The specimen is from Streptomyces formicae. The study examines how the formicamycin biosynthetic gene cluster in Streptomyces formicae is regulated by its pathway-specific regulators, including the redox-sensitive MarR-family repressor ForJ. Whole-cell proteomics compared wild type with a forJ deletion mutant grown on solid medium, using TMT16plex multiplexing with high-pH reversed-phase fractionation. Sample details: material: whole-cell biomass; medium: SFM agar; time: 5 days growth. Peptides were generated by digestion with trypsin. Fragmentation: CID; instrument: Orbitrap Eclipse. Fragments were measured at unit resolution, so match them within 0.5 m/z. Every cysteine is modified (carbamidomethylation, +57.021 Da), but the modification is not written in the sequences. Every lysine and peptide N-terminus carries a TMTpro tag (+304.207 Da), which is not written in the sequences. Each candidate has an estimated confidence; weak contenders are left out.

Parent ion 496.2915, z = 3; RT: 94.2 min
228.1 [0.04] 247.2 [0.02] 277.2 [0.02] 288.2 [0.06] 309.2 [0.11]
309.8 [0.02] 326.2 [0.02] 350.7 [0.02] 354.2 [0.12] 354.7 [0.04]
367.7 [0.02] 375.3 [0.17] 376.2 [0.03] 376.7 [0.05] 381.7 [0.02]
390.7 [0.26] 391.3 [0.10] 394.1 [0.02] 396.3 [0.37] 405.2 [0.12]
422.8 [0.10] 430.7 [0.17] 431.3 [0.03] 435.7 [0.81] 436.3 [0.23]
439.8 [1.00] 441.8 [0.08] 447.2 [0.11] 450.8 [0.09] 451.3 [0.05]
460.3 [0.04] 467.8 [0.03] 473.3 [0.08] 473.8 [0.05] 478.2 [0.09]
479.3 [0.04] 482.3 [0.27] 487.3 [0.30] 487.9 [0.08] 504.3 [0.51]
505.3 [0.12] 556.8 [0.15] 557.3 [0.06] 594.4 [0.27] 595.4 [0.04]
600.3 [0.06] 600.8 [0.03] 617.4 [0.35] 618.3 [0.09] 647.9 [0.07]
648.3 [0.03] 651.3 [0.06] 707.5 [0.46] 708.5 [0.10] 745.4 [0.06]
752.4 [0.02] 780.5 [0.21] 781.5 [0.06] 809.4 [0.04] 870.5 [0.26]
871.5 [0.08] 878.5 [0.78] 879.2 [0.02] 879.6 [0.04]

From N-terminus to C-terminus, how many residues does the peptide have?
Number of residues: 10.

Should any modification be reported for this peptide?
None.

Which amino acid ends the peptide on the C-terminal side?
The residue is arginine (R).

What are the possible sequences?
FAALYLESLR [almost certain]

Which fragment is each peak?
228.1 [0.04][none] 247.2 [0.02][none] 277.2 [0.02][none] 288.2 [0.06][y2] 309.2 [0.11][y5²⁺]
309.8 [0.02][none] 326.2 [0.02][none] 350.7 [0.02][none] 354.2 [0.12][none] 354.7 [0.04][none]
367.7 [0.02][none] 375.3 [0.17][y3] 376.2 [0.03][y3 M+1] 376.7 [0.05][none] 381.7 [0.02][none]
390.7 [0.26][y6²⁺] 391.3 [0.10][none] 394.1 [0.02][none] 396.3 [0.37][none] 405.2 [0.12][none]
422.8 [0.10][none] 430.7 [0.17][none] 431.3 [0.03][none] 435.7 [0.81][b5²⁺] 436.3 [0.23][none]
439.8 [1.00][none] 441.8 [0.08][none] 447.2 [0.11][y7²⁺] 450.8 [0.09][none] 451.3 [0.05][none]
460.3 [0.04][none] 467.8 [0.03][none] 473.3 [0.08][none] 473.8 [0.05][none] 478.2 [0.09][none]
479.3 [0.04][none] 482.3 [0.27][none] 487.3 [0.30][y4-NH3] 487.9 [0.08][none] 504.3 [0.51][y4]
505.3 [0.12][y4 M+1] 556.8 [0.15][b7²⁺] 557.3 [0.06][none] 594.4 [0.27][b3] 595.4 [0.04][b3 M+1]
600.3 [0.06][none] 600.8 [0.03][none] 617.4 [0.35][y5] 618.3 [0.09][y5 M+1] 647.9 [0.07][none]
648.3 [0.03][none] 651.3 [0.06][none] 707.5 [0.46][b4] 708.5 [0.10][b4 M+1] 745.4 [0.06][none]
752.4 [0.02][none] 780.5 [0.21][y6] 781.5 [0.06][y6 M+1] 809.4 [0.04][none] 870.5 [0.26][b5]
871.5 [0.08][b5 M+1] 878.5 [0.78][none] 879.2 [0.02][none] 879.6 [0.04][none]

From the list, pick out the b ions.
b3, b4, b5 and b7.

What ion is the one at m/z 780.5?
The signal at m/z 780.5 corresponds to y6, namely the last 6 residues (YLESLR), charge 1+.